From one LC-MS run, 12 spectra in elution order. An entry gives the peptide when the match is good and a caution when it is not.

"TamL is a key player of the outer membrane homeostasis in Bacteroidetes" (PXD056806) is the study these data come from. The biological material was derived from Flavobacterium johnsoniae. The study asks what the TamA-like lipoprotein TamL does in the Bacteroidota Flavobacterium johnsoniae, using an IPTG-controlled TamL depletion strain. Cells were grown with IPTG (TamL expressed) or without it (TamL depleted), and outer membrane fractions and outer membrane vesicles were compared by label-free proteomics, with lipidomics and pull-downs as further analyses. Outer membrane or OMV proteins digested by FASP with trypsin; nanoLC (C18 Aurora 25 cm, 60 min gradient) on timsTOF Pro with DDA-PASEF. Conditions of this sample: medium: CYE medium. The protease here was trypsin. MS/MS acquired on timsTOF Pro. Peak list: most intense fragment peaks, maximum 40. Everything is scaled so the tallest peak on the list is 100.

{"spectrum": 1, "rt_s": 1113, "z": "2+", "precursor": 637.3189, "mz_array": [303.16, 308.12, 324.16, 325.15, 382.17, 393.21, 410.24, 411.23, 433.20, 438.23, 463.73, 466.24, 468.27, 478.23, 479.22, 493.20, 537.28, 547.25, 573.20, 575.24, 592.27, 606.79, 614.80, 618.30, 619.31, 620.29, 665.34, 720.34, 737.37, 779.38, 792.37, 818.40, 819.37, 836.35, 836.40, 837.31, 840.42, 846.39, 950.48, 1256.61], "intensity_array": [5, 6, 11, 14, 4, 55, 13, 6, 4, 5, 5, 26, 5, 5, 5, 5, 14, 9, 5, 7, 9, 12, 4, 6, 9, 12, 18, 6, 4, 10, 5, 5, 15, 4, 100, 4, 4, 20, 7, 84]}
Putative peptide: LNN(-17.03)IGNQAYQR
Match probability: 35%
Lower-ranked matches: LN(-17.03)NIGNQAYQR [35%]
Assignments under the best match: 308.12 b3-NH3 | 325.15 b3 | 382.17 int NN(-17.03)IG | 438.23 b4 | 466.24 y3 | 478.23 b5-NH3 | 537.28 y4 | 592.27 b6-NH3 | 665.34 y5 | 720.34 b7-NH3 | 737.37 b7 | 779.38 y6 | 819.37 y7-NH3 | 836.40 y7

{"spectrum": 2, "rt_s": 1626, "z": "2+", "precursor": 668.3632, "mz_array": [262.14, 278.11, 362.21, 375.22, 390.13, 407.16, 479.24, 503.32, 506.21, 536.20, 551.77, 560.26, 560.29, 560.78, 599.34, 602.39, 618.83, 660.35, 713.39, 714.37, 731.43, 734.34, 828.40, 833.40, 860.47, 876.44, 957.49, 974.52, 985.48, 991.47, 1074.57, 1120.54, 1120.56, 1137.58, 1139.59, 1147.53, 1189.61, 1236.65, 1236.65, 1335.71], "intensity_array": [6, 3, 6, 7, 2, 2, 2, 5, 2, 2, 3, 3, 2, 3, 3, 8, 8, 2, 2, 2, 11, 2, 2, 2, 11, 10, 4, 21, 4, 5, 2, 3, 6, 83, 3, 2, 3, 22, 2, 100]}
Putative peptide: VVYNEEVKIDK
Match probability: 99%
Assignments: 262.14 y2 | 278.11 int YN | 362.21 b3 | 375.22 y3 | 407.16 int YNE | 479.24 y8-NH3++ | 503.32 y4 | 536.20 int YNEE | 560.29 y9-H2O++ | 560.78 y9-NH3++ | 602.39 y5 | 618.83 y10++ | 731.43 y6 | 734.34 b6 | 833.40 b7 | 860.47 y7 | 957.49 y8-NH3 | 974.52 y8 | 1074.57 b9 | 1120.56 y9-NH3 | 1137.58 y9 | 1189.61 b10 | 1236.65 y10 | 1335.71 p

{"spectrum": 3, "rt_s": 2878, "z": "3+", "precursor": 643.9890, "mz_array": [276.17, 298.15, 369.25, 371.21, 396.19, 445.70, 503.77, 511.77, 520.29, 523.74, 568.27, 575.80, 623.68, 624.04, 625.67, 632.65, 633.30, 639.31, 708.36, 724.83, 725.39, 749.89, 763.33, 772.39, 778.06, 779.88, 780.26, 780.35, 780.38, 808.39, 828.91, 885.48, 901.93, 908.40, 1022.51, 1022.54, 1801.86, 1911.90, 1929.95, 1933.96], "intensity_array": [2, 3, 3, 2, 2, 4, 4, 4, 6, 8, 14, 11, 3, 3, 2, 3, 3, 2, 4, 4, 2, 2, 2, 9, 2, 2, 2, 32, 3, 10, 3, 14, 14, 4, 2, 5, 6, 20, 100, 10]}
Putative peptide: KWGLSAELHQPDYETR
Match probability: 99%
Assignments: 276.17 y2 | 298.15 b2-NH3 | 445.70 y7-H2O++ | 511.77 b9++ | 568.27 y4 | 575.80 b10++ | 763.33 y6-NH3 | 772.39 b7 | 779.88 y13++ | 780.35 y6 | 780.38 y13++ isotope | 808.39 y14++ | 885.48 b8 | 908.40 y7 | 1022.54 b9 | 1801.86 y15 | 1929.95 p

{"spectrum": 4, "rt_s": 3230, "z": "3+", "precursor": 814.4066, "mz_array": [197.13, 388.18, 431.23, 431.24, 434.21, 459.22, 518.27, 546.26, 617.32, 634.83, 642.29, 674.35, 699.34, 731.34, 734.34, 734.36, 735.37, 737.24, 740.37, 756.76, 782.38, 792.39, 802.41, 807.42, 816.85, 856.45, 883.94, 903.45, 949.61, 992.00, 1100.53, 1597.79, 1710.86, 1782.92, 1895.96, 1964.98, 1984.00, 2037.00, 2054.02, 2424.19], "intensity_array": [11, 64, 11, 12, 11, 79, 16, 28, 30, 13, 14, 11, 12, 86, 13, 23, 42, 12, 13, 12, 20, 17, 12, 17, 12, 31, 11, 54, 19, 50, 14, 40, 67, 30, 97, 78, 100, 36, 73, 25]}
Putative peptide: (-18.01)-ELYASNALQTTHNLSAQGNLGEK
Match probability: 40%
Assignments: 197.13 a2 | 388.18 b3 | 431.23 a4 | 459.22 b4 | 546.26 b5 | 617.32 y6 | 642.29 b6-H2O | 731.34 b7 | 735.37 y14++ | 903.45 y9 | 992.00 y19++ | 1100.53 y21-NH3++ | 1597.79 y15 | 1710.86 y16 | 1895.96 y18 | 1964.98 y19-H2O | 2037.00 y20-NH3 | 2054.02 y20

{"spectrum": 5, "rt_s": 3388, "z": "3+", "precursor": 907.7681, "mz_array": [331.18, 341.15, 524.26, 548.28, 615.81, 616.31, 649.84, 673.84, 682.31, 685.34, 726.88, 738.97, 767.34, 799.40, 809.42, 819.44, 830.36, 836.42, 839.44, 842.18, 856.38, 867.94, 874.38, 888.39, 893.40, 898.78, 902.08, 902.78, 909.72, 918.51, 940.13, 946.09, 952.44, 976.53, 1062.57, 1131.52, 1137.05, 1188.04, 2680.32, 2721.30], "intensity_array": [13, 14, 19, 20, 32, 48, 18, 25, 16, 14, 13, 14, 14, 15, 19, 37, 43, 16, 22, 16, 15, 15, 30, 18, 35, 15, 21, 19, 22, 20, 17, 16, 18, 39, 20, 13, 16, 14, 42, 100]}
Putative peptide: KQQPDQIYN(+0.98)GANDDASGVTAVAQMAK
Match probability: 25%
Lower-ranked matches: KQQPDQIYNGANDDASGVTAVAQMAK via the M+1 peak [15%]; KQQPDQIYNGAN(+0.98)DDASGVTAVAQMAK [5%]
Assignments under the best match: 341.15 int QPD | 548.28 y5 | 615.81 y13-H2O++ | 616.31 y13-NH3++ | 819.44 y8 | 830.36 b15++ | 893.40 b17-H2O++ | 902.08 p-NH3+++ | 918.51 y9 | 1062.57 y11

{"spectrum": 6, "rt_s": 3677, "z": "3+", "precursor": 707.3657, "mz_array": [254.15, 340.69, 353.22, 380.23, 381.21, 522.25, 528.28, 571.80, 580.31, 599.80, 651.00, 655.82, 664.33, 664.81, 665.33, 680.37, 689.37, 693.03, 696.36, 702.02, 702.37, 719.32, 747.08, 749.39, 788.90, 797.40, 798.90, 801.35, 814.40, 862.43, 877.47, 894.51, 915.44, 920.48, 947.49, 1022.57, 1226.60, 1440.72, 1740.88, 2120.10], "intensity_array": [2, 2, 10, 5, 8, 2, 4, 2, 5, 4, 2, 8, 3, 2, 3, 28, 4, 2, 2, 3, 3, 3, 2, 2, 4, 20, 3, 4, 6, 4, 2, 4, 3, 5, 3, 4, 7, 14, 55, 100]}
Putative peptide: unknown

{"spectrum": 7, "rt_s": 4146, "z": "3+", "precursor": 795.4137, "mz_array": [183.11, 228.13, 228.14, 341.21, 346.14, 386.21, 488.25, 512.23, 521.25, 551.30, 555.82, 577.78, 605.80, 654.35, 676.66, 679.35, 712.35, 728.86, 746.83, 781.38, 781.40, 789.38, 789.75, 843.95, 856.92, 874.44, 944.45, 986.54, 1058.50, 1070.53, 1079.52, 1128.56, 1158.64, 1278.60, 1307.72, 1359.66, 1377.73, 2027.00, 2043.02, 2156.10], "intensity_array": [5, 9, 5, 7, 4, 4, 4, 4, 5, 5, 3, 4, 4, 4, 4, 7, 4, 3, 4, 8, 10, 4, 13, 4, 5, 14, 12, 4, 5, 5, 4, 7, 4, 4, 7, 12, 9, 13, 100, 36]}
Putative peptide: QVLPAYKEVGAGLNYTYNN(+0.98)LR
Match probability: 25%
Lower-ranked matches: QVLPAYKEVGAGLNYTYN(+0.98)NLR [20%]
Assignments under the best match: 228.14 b2 | 341.21 b3 | 386.21 y3-NH3 | 521.25 y8-NH3++ | 577.78 y9-NH3++ | 605.80 y10-H2O++ | 654.35 b6-H2O | 781.38 y6 | 789.75 p-NH3+++ | 843.95 b16-H2O++ | 856.92 y15++ | 944.45 y7 | 1058.50 y8 | 1070.53 y19-NH3++ | 2027.00 y18-NH3

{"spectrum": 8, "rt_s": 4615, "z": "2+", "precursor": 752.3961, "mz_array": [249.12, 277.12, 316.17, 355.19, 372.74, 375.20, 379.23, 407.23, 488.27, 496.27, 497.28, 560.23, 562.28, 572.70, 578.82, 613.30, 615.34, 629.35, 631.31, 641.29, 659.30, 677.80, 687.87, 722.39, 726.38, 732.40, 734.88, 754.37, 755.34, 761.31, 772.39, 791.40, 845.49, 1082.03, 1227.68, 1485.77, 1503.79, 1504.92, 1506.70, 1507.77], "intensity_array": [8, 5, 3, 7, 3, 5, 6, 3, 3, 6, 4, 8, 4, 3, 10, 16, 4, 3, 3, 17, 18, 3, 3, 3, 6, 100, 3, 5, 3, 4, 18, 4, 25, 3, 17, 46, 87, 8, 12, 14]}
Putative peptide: EFAET(-18.01)VIPFIAER
Match probability: 60%
Lower-ranked matches: EFAE(-18.01)TVIPFIAER [25%]
Assignments under the best match: 249.12 a2 | 277.12 b2 | 375.20 y3 | 560.23 b5 | 578.82 y10++ | 641.29 b6-H2O | 659.30 b6 | 687.87 y12++ | 732.40 y6 | 754.37 b7-H2O | 772.39 b7 | 845.49 y7 | 1227.68 y11 | 1503.79 p

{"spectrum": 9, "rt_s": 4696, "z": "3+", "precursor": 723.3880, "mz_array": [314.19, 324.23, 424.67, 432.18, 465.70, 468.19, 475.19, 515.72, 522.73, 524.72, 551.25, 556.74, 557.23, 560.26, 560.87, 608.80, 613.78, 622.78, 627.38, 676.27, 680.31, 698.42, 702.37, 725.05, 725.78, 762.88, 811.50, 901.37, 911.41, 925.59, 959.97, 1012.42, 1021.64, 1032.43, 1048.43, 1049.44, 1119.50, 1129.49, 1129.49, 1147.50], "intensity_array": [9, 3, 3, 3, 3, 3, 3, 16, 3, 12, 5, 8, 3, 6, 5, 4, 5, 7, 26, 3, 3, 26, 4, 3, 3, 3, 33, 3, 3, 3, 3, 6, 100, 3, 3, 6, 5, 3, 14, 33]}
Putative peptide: DKN(+0.98)GC(+57.02)GNTVTVPILAPLELR
Match probability: 70%
Lower-ranked matches: DKNGC(+57.02)GN(+0.98)TVTVPILAPLELR [10%]
Assignments under the best match: 314.19 y5++ | 324.23 int PIL | 424.67 b8++ | 515.72 b10-H2O++ | 524.72 b10++ | 560.87 y10++ | 613.78 b12-H2O++ | 622.78 b12++ | 627.38 y5 | 698.42 y6 | 762.88 b15-NH3++ | 811.50 y7 | 1021.64 y9 | 1048.43 b10 | 1129.49 b11-H2O | 1147.50 b11

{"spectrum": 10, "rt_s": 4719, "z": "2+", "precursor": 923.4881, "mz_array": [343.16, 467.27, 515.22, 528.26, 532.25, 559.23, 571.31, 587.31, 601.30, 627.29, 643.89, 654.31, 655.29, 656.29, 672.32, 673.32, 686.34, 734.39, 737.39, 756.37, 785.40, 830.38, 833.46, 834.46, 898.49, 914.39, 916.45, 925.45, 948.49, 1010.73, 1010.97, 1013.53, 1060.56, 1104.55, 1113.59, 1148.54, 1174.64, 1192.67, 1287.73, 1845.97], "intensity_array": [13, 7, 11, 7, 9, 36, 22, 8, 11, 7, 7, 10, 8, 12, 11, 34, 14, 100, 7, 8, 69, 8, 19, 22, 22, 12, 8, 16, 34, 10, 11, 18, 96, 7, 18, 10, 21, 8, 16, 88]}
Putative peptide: VDQSELILN(+0.98)VPDFVTR
Match probability: 90%
Assignments: 343.16 b3 | 559.23 b5 | 654.31 b6-H2O | 655.29 b6-NH3 | 672.32 b6 | 734.39 y6 | 785.40 b7 | 833.46 y7 | 898.49 b8 | 948.49 y8 | 1013.53 b9 | 1174.64 y10 | 1287.73 y11 | 1845.97 p

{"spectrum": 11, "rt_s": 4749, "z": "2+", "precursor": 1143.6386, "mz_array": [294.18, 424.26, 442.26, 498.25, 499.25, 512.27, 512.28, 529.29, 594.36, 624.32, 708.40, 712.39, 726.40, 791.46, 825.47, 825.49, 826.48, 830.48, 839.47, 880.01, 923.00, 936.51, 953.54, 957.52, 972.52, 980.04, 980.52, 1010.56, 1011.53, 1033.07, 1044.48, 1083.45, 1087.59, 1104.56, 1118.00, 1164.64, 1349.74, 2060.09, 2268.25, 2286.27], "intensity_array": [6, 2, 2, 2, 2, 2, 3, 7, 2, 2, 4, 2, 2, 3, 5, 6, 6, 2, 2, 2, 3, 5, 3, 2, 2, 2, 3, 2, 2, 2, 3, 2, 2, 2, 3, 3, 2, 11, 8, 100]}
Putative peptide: unidentified

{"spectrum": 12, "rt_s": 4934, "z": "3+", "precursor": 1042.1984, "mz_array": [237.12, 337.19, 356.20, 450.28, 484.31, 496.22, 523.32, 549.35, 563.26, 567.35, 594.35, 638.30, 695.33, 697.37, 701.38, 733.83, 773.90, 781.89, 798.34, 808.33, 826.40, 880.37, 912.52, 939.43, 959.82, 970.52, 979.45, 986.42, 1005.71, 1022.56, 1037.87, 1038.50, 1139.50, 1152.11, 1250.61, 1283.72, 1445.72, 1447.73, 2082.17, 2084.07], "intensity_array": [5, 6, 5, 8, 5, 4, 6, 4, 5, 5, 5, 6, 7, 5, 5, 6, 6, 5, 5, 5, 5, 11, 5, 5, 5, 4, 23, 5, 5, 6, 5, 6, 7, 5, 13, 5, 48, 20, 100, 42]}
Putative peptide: not identified